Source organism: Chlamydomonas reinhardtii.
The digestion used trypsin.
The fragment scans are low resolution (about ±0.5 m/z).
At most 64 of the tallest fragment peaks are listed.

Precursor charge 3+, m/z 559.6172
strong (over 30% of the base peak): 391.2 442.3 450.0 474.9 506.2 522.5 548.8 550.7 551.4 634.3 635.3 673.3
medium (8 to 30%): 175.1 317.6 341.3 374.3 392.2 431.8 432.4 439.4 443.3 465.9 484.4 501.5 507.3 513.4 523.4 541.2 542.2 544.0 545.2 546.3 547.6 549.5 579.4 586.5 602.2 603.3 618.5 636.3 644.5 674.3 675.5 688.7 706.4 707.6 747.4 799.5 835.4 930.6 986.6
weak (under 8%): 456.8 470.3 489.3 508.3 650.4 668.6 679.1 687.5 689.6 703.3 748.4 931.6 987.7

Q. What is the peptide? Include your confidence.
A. KVLTPEMMLAGDSER
Est. probability: 0.99

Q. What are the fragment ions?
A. [(175.1, "y_1"), (391.2, "y_3"), (506.2, "y_4"), (634.3, "y_6"), (317.6, "y_6^2"), (747.4, "y_7"), (374.3, "y_7^2"), (618.5, "y_11^2"), (341.3, "b_3"), (442.3, "b_4"), (799.5, "b_7"), (930.6, "b_8"), (465.9, "b_8^2"), (522.5, "b_9^2"), (586.5, "b_11^2"), (687.5, "b_13^2"), (489.3, "y_4-17"), (650.4, "b_6-18"), (456.8, "b_8-18^2"), (513.4, "b_9-18^2"), (392.2, "y_3 isotope"), (443.3, "b_4 isotope"), (507.3, "y_4 isotope"), (635.3, "y_6 isotope"), (748.4, "y_7 isotope"), (931.6, "b_8 isotope")]